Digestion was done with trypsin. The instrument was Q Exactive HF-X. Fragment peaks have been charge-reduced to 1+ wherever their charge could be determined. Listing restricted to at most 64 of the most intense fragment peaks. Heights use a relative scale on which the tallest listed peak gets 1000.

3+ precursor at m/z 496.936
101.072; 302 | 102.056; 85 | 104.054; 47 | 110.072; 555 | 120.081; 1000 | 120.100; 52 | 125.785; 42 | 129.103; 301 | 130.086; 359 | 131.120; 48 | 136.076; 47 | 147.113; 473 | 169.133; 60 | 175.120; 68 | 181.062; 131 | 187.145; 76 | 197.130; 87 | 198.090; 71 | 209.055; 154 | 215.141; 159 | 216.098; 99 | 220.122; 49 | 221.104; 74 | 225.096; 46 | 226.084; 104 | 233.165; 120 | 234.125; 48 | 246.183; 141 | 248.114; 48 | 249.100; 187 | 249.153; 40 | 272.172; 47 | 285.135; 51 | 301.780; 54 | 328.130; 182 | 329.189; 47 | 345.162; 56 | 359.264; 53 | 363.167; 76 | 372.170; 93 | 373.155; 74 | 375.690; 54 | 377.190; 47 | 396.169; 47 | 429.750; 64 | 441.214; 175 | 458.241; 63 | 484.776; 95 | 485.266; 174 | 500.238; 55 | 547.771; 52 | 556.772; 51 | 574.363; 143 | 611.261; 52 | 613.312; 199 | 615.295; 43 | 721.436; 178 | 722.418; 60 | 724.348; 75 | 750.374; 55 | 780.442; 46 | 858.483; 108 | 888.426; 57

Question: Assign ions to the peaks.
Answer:
147.11: y1 +K
246.18: y2 +V
359.26: y3 +I
574.36: y5 +SQ
721.44: y6 +F
858.48: y7 +H
429.75: y7^2+
129.10: y1-H2O
130.09: y1-NH3
484.78: y8-H2O^2+
485.27: y8-NH3^2+
225.10: b2-H2O
226.08: b2-NH3
372.17: b3-H2O
373.16: b3-NH3
613.31: b5-H2O
750.37: b6-H2O
375.69: b6-H2O^2+
556.77: b9-H2O^2+
101.07: a1
198.09: internal SQ-H2O
216.10: internal SQ
285.14: internal HF
363.17: internal FSQ
110.07: immonium H
120.08: immonium F

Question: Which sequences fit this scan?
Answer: QNFIQHFSQIVK
Certainty: 99%

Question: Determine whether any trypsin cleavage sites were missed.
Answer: No.

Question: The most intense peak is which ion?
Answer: That peak, m/z 120.081, is immonium F: the immonium ion of phenylalanine.

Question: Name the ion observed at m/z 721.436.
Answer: The peak at m/z 721.436 belongs to y6, i.e. the last 6 residues (FSQIVK), charge 1+.

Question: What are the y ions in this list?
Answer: y1, y2, y3, y5, y6 and y7.